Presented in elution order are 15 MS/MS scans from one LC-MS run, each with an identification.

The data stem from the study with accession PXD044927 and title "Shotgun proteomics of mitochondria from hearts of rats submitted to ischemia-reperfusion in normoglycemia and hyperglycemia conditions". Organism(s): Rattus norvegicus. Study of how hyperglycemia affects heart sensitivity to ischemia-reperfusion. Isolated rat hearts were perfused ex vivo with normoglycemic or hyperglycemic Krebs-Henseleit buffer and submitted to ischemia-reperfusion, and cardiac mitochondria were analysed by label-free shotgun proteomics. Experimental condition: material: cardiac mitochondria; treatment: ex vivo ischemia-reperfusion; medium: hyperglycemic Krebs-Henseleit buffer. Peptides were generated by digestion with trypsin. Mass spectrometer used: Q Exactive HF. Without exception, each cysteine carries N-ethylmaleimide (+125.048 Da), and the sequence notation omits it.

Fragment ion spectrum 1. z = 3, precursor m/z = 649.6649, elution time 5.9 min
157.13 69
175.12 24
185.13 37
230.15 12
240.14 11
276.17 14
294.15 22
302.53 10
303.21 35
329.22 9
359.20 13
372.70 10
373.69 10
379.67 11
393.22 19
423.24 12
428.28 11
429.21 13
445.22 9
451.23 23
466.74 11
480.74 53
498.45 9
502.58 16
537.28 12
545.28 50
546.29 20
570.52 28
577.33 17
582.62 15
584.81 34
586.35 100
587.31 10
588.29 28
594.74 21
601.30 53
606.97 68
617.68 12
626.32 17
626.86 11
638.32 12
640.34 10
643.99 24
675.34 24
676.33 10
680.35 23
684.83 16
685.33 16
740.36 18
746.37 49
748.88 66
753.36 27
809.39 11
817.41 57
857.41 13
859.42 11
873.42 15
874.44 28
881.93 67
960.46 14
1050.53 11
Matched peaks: 303.21 y2+, 546.29 y4+, 675.34 y5+, 746.37 y6+, 373.69 y6++, 874.44 y7+, 680.35 y11++, 748.88 y12++, 817.41 y13++, 545.28 y13+++, 881.93 y14++, 185.13 b2+, 451.23 b4+, 588.29 b5+, 372.70 b6++, 960.46 b8+, 480.74 b8++, 537.28 b9++, 601.30 b10++, 857.41 y7-NH3+, 429.21 y7-NH3++, 740.36 y12-NH3++, 873.42 y14-NH3++, 157.13 a2+, 423.24 a4+, 643.99 precursor-NH3+++
Possible sequences:
1. ALEHHRSEIQAEQDRK (prob. 99%)
Formula: C80H131N29O28 | Mass error: +0.5 ppm | Matched intensity: 56% | Backbone bonds with an ion: 11 of 15 | Observed mass: 1945.973 Da

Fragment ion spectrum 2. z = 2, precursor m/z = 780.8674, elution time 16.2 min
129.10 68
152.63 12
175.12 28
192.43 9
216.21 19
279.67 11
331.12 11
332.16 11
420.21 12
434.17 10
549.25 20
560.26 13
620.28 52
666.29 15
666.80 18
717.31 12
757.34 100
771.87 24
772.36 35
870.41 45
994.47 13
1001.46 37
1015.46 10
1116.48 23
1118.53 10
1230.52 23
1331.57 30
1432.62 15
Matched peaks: 175.12 y1+, 420.21 y3+, 549.25 y4+, 620.28 y5+, 757.34 y6+, 870.41 y7+, 1001.46 y8+, 1116.48 y9+, 1230.52 y10+, 1331.57 y11+, 666.29 y11++, 1432.62 y12+, 560.26 b5+, 994.47 b9-H2O+, 771.87 precursor-H2O++, 772.36 precursor-NH3++, 331.12 internal-TND
Possible sequences:
1. KTTNDMIHAENMR (prob. 99%)
Formula: C62H105N21O22S2 | Mass error: +1.2 ppm | Matched intensity: 72% | Backbone bonds with an ion: 11 of 12 | Observed mass: 1559.720 Da

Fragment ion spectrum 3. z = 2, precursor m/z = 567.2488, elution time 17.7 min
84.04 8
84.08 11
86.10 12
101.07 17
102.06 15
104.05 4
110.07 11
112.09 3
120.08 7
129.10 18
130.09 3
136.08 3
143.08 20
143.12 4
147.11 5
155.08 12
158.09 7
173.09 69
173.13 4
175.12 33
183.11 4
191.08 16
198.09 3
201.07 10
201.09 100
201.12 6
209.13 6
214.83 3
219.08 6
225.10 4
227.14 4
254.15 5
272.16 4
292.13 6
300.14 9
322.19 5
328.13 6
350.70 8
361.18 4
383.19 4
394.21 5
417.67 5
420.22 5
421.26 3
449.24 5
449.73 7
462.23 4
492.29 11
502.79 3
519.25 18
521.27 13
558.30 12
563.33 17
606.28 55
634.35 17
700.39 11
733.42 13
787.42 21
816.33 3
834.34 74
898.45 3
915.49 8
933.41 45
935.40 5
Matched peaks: 175.12 y1+, 361.18 y3+, 462.23 y4+, 519.25 y5+, 606.28 y6+, 834.34 y7+, 417.67 y7++, 933.41 y8+, 201.09 b2+, 158.09 y1-NH3+, 816.33 y7-H2O+, 173.09 a2+, 272.16 a3+, 300.14 internal-VC-CO, 328.13 internal-VC, 84.04 imm(E-H2O), 102.06 imm(E), 112.09 imm(R-NH3)
Possible sequences:
1. AEVCSGTGER (prob. 99%)
Formula: C44H72N14O19S | Mass error: +1.0 ppm | Matched intensity: 55% | Backbone bonds with an ion: 7 of 9 | Observed mass: 1132.483 Da
Probable second peptide in the scan: SMQSHAAVFR (2+), giving 219.08 b2+, 322.19 y2+, 421.26 y3+, 492.29 y4+, 563.33 y5+, 700.39 y6+, 787.42 y7+

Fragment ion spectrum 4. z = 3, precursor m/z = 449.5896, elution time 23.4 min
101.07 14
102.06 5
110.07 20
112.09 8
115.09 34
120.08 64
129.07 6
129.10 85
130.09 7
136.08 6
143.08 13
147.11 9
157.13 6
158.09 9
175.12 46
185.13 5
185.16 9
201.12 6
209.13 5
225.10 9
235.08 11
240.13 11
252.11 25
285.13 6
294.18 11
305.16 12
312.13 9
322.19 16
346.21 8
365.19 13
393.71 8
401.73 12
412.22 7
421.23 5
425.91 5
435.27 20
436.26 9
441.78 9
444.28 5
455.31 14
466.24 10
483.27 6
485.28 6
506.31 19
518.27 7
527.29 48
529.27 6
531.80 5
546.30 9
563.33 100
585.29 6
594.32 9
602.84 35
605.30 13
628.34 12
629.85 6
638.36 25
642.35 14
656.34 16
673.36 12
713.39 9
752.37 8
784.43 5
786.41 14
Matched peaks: 175.12 y1+, 322.19 y2+, 435.27 y3+, 506.31 y4+, 563.33 y5+, 346.21 y6++, 546.30 y9++, 602.84 y10++, 638.36 y11++, 425.91 y11+++, 143.08 b2+, 527.29 b5+, 656.34 b6+, 784.43 b7+, 421.23 b8++, 158.09 y1-NH3+, 305.16 y2-NH3+, 401.73 y7-H2O++, 629.85 y11-NH3++, 412.22 b8-H2O++, 115.09 a2+, 628.34 a6+, 101.07 internal-GA-CO, 129.07 internal-GA, 157.13 internal-AL-CO, 185.13 internal-AL, 529.27 internal-RDEK, 102.06 imm(E), 112.09 imm(R-NH3), 120.08 imm(F)
Possible sequences:
1. AALRDEKGALFR (prob. 99%)
Formula: C59H99N19O17 | Mass error: +0.3 ppm | Matched intensity: 59% | Backbone bonds with an ion: 10 of 11 | Observed mass: 1345.747 Da

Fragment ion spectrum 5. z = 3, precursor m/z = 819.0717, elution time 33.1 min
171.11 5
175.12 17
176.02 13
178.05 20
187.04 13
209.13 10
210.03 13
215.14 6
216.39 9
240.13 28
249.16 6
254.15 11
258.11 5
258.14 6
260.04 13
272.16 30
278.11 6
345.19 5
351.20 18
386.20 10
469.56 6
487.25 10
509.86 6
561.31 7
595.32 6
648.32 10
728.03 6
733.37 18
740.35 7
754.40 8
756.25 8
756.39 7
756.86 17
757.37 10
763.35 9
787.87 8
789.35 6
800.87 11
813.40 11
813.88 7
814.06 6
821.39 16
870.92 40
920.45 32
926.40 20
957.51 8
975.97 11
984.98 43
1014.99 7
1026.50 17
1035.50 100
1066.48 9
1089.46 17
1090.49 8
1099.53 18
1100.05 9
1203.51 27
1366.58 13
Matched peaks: 175.12 y1+, 561.31 y4+, 920.45 y7+, 756.86 y12++, 821.39 y13++, 870.92 y14++, 984.98 y16++, 1035.50 y17++, 1099.53 y18++, 733.37 y18+++, 258.11 b3+, 386.20 b4+, 487.25 b5+, 1066.48 y8-NH3+, 975.97 y16-H2O++, 1026.50 b10-H2O+, 813.40 precursor-NH3+++, 240.13 internal-EK-H2O, 258.14 internal-EK
Possible sequences:
1. GAEKTEVVETTQVYTEEETRR (prob. 90%)
Formula: C102H167N29O41 | Mass error: +2.4 ppm | Matched intensity: 51% | Backbone bonds with an ion: 9 of 20 | Observed mass: 2454.193 Da
Probable second peptide in the scan: TGLYNYYDDEKEK (2+), giving 272.16 b3+, 648.32 y5+, 926.40 y7+, 1203.51 y9+, 1366.58 y10+

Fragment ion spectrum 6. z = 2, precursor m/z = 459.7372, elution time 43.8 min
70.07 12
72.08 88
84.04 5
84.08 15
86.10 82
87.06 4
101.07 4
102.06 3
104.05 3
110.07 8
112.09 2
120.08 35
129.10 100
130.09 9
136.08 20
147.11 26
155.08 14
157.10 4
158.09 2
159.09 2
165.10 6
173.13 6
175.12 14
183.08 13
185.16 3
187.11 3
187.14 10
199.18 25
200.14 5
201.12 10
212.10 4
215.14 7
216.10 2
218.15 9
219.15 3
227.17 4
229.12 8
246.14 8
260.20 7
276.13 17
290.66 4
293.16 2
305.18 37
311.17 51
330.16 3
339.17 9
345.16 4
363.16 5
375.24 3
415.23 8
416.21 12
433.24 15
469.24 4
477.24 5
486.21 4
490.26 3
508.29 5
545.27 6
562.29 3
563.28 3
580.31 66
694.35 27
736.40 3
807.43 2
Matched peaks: 147.11 y1+, 218.15 y2+, 305.18 y3+, 433.24 y4+, 580.31 y5+, 290.66 y5++, 736.40 y7+, 807.43 y8+, 183.08 b2+, 339.17 b4+, 129.10 y1-H2O+, 130.09 y1-NH3+, 200.14 y2-H2O+, 201.12 y2-NH3+, 415.23 y4-H2O+, 416.21 y4-NH3+, 562.29 y5-H2O+, 563.28 y5-NH3+, 84.04 a1+, 155.08 a2+, 212.10 a3+, 311.17 a4+, 157.10 internal-GV, 216.10 internal-QS, 276.13 internal-FQ, 345.16 internal-FQS-H2O, 363.16 internal-FQS, 72.08 imm(V), 84.08 imm(K-NH3), 101.07 imm(Q), 120.08 imm(F)
Possible sequences:
1. [Gln->pyro-Glu]-QAGVFQSAK (prob. 99%)
Formula: C41H63N11O13 | Mass error: -0.9 ppm | Matched intensity: 66% | Backbone bonds with an ion: 7 of 8 | Observed mass: 917.460 Da

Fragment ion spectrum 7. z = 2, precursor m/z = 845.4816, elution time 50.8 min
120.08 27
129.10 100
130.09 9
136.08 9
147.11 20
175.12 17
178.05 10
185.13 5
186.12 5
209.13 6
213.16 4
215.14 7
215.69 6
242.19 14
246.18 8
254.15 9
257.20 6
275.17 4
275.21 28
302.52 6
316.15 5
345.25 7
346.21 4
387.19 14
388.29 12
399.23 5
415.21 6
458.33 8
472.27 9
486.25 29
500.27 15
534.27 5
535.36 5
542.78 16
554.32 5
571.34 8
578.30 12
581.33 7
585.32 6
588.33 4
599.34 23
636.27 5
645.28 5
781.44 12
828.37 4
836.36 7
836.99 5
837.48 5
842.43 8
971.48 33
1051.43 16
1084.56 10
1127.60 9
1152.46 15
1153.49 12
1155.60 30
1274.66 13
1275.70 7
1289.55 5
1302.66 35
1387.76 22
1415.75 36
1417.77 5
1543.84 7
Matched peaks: 147.11 y1+, 275.21 y2+, 388.29 y3+, 535.36 y4+, 399.23 b3+, 599.34 b5+, 842.43 b7+, 971.48 b8+, 486.25 b8++, 1084.56 b9+, 542.78 b9++, 1155.60 b10+, 578.30 b10++, 1302.66 b11+, 1415.75 b12+, 1543.84 b13+, 129.10 y1-H2O+, 130.09 y1-NH3+, 257.20 y2-H2O+, 534.27 b9-NH3++, 1127.60 a10+, 1387.76 a12+, 185.13 internal-IA, 242.19 internal-LK, 120.08 imm(F)
Possible sequences:
1. RIESLNEEIAFLKK (prob. 99%)
Formula: C76H128N20O23 | Mass error: +1.5 ppm | Matched intensity: 62% | Backbone bonds with an ion: 9 of 13 | Observed mass: 1688.949 Da

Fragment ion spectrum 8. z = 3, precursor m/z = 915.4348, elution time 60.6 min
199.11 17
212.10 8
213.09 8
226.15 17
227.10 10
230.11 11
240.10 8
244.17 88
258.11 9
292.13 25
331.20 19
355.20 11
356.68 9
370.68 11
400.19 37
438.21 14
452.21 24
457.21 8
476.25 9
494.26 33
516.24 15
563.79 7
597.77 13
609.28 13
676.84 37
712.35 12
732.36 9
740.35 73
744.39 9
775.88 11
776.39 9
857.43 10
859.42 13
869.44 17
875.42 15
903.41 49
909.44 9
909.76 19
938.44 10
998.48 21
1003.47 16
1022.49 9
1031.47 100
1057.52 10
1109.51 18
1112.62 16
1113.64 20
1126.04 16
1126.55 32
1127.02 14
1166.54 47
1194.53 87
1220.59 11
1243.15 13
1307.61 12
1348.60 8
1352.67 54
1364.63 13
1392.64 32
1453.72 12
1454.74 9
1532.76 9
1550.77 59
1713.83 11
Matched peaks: 244.17 y2+, 331.20 y3+, 494.26 y4+, 609.28 y5+, 869.44 y7+, 998.48 y8+, 563.79 y9++, 1352.67 y11+, 676.84 y11++, 1453.72 y12+, 1550.77 y13+, 1713.83 y14+, 857.43 y14++, 400.19 b4+, 457.21 b5+, 740.35 b7+, 370.68 b7++, 903.41 b8+, 452.21 b8++, 1031.47 b9+, 516.24 b9++, 1194.53 b10+, 597.77 b10++, 1392.64 b12+, 938.44 b16++, 226.15 y2-H2O+, 476.25 y4-H2O+, 1532.76 y13-H2O+, 712.35 a7+, 875.42 a8+, 1003.47 a9+, 1166.54 a10+, 1364.63 a12+, 909.44 precursor-H2O+++, 909.76 precursor-NH3+++, 199.11 internal-PT, 227.10 internal-PE, 292.13 internal-YQ, 355.20 internal-PEK, 744.39 internal-PEKEFI
Possible sequences:
1. ARGDGPWYQYPTPEKEFIDYSPK (prob. 99%)
Formula: C128H178N30O38 | Mass error: -3.4 ppm | Matched intensity: 78% | Backbone bonds with an ion: 15 of 22 | Observed mass: 2743.283 Da

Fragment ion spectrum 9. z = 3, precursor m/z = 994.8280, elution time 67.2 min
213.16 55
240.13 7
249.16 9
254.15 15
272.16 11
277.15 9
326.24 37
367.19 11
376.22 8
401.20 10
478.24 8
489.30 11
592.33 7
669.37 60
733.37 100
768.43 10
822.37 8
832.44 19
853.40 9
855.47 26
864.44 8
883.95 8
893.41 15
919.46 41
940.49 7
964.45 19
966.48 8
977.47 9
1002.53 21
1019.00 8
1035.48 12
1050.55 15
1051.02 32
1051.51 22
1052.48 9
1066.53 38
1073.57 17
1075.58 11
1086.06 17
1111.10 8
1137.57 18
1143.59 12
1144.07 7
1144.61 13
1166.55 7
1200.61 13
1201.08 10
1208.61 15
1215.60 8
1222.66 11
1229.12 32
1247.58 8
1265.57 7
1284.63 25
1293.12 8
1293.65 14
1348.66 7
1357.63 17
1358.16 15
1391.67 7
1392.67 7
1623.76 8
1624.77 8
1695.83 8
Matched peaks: 733.37 y6+, 367.19 y6++, 832.44 y7+, 919.46 y8+, 1066.53 y9+, 1137.57 y10+, 1208.61 y11+, 1623.76 y15+, 1051.02 y20++, 1247.58 y23++, 213.16 b2+, 326.24 b3+, 489.30 b4+, 669.37 y6-CH4SO+, 768.43 y7-CH4SO+, 855.47 y8-CH4SO+, 1073.57 y10-CH4SO+, 1144.61 y11-CH4SO+, 1391.67 y13-NH3+, 853.40 y16-NH3++, 864.44 b7-H2O+, 478.24 internal-PGSHV, 1392.67 y13-NH3+ isotope, 1624.77 y15+ isotope
Possible sequences:
1. VILYYTEPGSHVSQEAAAFSVPVM[Oxidation]TNR (prob. 90%)
Formula: C133H204N34O42S | Mass error: +1.0 ppm | Matched intensity: 54% | Backbone bonds with an ion: 11 of 26 | Observed mass: 2981.462 Da

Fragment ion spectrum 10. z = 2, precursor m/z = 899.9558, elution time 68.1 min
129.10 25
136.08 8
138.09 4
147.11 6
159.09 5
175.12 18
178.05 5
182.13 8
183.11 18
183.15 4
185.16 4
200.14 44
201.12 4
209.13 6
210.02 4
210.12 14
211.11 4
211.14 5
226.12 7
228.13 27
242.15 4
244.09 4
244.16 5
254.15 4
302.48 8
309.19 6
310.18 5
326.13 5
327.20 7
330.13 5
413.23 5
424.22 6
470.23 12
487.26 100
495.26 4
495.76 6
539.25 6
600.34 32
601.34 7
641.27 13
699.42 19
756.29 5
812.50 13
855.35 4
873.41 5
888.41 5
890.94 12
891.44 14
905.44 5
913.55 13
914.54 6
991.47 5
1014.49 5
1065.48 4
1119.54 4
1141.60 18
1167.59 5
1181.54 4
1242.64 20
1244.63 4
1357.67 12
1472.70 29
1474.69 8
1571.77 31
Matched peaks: 175.12 y1+, 487.26 y4+, 600.34 y5+, 699.42 y6+, 812.50 y7+, 913.55 y8+, 1141.60 y9+, 1242.64 y10+, 1357.67 y11+, 1472.70 y12+, 1571.77 y13+, 228.13 b2+, 327.20 b3+, 470.23 y4-NH3+, 210.12 b2-H2O+, 211.11 b2-NH3+, 309.19 b3-H2O+, 310.18 b3-NH3+, 424.22 b4-H2O+, 539.25 b5-H2O+, 641.27 b6-NH3+, 1181.54 b10-H2O+, 200.14 a2+, 890.94 precursor-H2O++, 891.44 precursor-NH3++, 183.15 internal-IP-CO, 211.14 internal-IP, 226.12 internal-PQ, 330.13 internal-VDD
Possible sequences:
1. QVVDDTCTLVIPQSR (prob. 99%)
Formula: C76H127N21O27S | Mass error: +2.2 ppm | Matched intensity: 70% | Backbone bonds with an ion: 11 of 14 | Observed mass: 1797.897 Da

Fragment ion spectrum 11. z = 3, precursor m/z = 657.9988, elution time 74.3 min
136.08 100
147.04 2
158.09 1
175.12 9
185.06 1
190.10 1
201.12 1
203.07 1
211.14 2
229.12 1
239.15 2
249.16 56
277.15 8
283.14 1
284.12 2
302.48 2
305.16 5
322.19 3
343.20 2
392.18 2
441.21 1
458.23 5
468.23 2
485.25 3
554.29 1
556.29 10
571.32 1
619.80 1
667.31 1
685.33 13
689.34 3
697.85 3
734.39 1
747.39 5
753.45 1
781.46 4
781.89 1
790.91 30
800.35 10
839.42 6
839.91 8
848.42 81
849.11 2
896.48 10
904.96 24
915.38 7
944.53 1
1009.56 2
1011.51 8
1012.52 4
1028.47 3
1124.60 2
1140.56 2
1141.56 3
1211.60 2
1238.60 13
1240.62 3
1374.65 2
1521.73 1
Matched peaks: 175.12 y1+, 322.19 y2+, 485.25 y3+, 556.29 y4+, 685.33 y5+, 800.35 y6+, 915.38 y7+, 1028.47 y8+, 1141.56 y9+, 1238.60 y10+, 619.80 y10++, 697.85 y11++, 747.39 y12++, 790.91 y13++, 848.42 y14++, 904.96 y15++, 277.15 b2+, 392.18 b3+, 734.39 b6+, 158.09 y1-NH3+, 305.16 y2-NH3+, 468.23 y3-NH3+, 667.31 y5-H2O+, 689.34 y11-NH3++, 781.89 y13-H2O++, 839.42 y14-H2O++, 839.91 y14-NH3++, 249.16 a2+, 185.06 internal-DS-H2O, 201.12 internal-LD-CO, 203.07 internal-DS, 211.14 internal-PL, 229.12 internal-LD, 458.23 internal-DSVR, 136.08 imm(Y)
Possible sequences:
1. YLDSVRPLLDDEAYFR (prob. 99%)
Formula: C90H134N22O28 | Mass error: +0.4 ppm | Matched intensity: 88% | Backbone bonds with an ion: 15 of 15 | Observed mass: 1970.975 Da

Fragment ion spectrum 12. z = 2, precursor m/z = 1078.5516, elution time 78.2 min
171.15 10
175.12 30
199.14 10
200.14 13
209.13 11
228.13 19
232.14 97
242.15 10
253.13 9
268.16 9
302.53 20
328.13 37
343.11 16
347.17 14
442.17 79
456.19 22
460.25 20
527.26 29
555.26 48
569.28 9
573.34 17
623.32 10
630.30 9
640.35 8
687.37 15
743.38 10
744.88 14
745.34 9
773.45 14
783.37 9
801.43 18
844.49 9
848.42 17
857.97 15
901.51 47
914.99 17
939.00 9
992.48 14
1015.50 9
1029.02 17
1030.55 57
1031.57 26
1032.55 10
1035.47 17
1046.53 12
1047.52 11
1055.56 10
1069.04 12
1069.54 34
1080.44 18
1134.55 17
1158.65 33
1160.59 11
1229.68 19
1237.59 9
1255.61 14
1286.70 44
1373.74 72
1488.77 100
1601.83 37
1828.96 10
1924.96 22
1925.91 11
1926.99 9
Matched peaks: 175.12 y1+, 232.14 y2+, 347.17 y3+, 460.25 y4+, 573.34 y5+, 773.45 y7+, 844.49 y8+, 901.51 y9+, 1030.55 y10+, 1158.65 y11+, 1229.68 y12+, 1286.70 y13+, 1373.74 y14+, 687.37 y14++, 1488.77 y15+, 744.88 y15++, 1601.83 y16+, 801.43 y16++, 857.97 y17++, 1828.96 y18+, 914.99 y18++, 1029.02 y19++, 328.13 b2+, 442.17 b3+, 555.26 b4+, 783.37 b6+, 1255.61 b11+, 1924.96 b18+, 1237.59 b11-H2O+, 527.26 a4+, 1069.54 precursor-H2O++, 200.14 internal-AK, 228.13 internal-NL, 343.11 internal-CN, 456.19 internal-CNL, 569.28 internal-CNLI
Possible sequences:
1. VCNLIDSGAKEGASILLDGR (prob. 99%)
Formula: C91H154N26O32S | Mass error: -2.6 ppm | Matched intensity: 76% | Backbone bonds with an ion: 18 of 19 | Observed mass: 2155.089 Da

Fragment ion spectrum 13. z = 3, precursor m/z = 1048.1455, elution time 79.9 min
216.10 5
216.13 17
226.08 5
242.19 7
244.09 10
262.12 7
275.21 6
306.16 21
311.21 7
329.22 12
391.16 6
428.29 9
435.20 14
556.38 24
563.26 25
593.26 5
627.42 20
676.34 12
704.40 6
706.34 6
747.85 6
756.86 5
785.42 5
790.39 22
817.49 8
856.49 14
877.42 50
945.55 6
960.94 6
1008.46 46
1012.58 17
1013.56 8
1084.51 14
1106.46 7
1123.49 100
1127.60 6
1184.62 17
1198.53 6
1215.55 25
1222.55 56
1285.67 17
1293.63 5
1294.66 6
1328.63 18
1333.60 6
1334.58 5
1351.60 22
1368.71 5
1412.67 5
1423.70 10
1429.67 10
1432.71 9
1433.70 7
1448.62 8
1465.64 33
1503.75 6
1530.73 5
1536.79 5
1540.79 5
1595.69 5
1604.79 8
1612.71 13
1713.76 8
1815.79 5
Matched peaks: 306.16 y2+, 435.20 y3+, 563.26 y4+, 676.34 y5+, 790.39 y6+, 877.42 y7+, 1008.46 y8+, 1123.49 y9+, 1222.55 y10+, 1351.60 y11+, 1465.64 y12+, 1612.71 y13+, 1713.76 y14+, 242.19 b2+, 785.42 b7+, 1084.51 b9+, 1215.55 b10+, 1328.63 b11+, 1429.67 b12+, 1530.73 b13+, 960.94 b16++, 1106.46 y9-NH3+, 1448.62 y12-NH3+, 1595.69 y13-NH3+, 1198.53 b10-NH3+, 706.34 b12-H2O++, 756.86 b13-H2O++, 216.10 internal-NT, 226.08 internal-NE-H2O, 244.09 internal-NE, 262.12 internal-FN, 391.16 internal-FNE
Possible sequences:
1. LKEAQNTCAMLTTFNEVDMSNIQEMR (prob. 99%)
Formula: C130H212N36O46S4 | Mass error: -2.9 ppm | Matched intensity: 67% | Backbone bonds with an ion: 18 of 25 | Observed mass: 3141.415 Da

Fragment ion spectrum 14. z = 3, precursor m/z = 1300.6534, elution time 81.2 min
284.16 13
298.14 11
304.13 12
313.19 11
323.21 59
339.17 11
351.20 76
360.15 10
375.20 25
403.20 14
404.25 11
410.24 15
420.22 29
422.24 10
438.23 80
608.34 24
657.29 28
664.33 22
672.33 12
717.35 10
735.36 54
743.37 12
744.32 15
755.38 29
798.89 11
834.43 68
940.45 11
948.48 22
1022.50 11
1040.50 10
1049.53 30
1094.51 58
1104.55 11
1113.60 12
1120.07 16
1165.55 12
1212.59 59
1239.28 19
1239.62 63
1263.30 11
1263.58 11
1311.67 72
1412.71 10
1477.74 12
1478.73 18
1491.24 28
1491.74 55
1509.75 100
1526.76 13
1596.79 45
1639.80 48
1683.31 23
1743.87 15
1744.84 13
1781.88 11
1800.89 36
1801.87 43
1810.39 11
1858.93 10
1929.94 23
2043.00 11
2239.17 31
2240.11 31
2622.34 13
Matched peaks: 404.25 y3+, 608.34 y5+, 834.43 y7+, 948.48 y8+, 1049.53 y9+, 1212.59 y10+, 1311.67 y11+, 1412.71 y12+, 1509.75 y13+, 755.38 y13++, 1596.79 y14+, 798.89 y14++, 1743.87 y15+, 1800.89 y16+, 1929.94 y17+, 2043.00 y18+, 1120.07 y20++, 2622.34 y24+, 1491.24 y27++, 1526.76 y28++, 1639.80 y30++, 1683.31 y31++, 1239.28 y35+++, 339.17 b4+, 1491.74 y13-H2O+, 284.16 internal-PVS, 298.14 internal-PEA, 313.19 internal-PSK, 351.20 internal-PGPV, 360.15 internal-PFD, 438.23 internal-PGPVS, 657.29 internal-PEAPFD, 672.33 internal-PFDPSK, 1239.62 y35+++ isotope
Possible sequences:
1. [Acetyl]-AAPGPVSPEAPFDPSKAPVIEGFSPTVYTNPEGFKEK (prob. 90%)
2. [Acetyl]-AAPGVPSPEAPFDPSKAPVIEGFSPTVYTNPEGFKEK (prob. 10%)
Formula: C180H267N41O56 | Mass error: +2.0 ppm | Matched intensity: 64% | Backbone bonds with an ion: 22 of 36 | Observed mass: 3898.938 Da

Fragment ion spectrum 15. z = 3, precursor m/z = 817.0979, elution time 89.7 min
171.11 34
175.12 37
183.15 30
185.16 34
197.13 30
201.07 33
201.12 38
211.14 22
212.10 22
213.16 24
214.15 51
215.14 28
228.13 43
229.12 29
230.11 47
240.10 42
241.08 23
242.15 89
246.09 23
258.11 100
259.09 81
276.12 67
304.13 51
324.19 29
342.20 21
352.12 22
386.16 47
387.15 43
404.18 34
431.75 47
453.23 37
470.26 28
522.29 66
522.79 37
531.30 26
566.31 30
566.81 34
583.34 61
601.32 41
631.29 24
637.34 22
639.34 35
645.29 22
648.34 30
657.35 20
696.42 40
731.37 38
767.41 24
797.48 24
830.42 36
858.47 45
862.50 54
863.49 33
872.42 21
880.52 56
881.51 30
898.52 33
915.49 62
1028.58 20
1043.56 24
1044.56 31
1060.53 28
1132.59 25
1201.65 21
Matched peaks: 276.12 y2+, 404.18 y3+, 1060.53 y10+, 242.15 b2+, 470.26 b4+, 583.34 b5+, 696.42 b6+, 797.48 b7+, 898.52 b8+, 258.11 y2-H2O+, 259.09 y2-NH3+, 386.16 y3-H2O+, 387.15 y3-NH3+, 324.19 b3-NH3+, 453.23 b4-NH3+, 566.31 b5-NH3+, 880.52 b8-H2O+, 1043.56 b9-H2O+, 1044.56 b9-NH3+, 1201.65 b11-H2O+, 214.15 a2+, 171.11 internal-AV, 185.16 internal-IV-CO, 197.13 internal-LT-H2O, 201.12 internal-VE-CO, 212.10 internal-TQ-H2O, 213.16 internal-IV, 215.14 internal-LT, 228.13 internal-QV, 229.12 internal-VE, 230.11 internal-TQ, 342.20 internal-IVE
Possible sequences:
1. QIVEILTTYASAVGIGTTQVQQE (prob. 90%)
Formula: C107H177N27O38 | Mass error: -1.2 ppm | Matched intensity: 55% | Backbone bonds with an ion: 9 of 22 | Observed mass: 2448.272 Da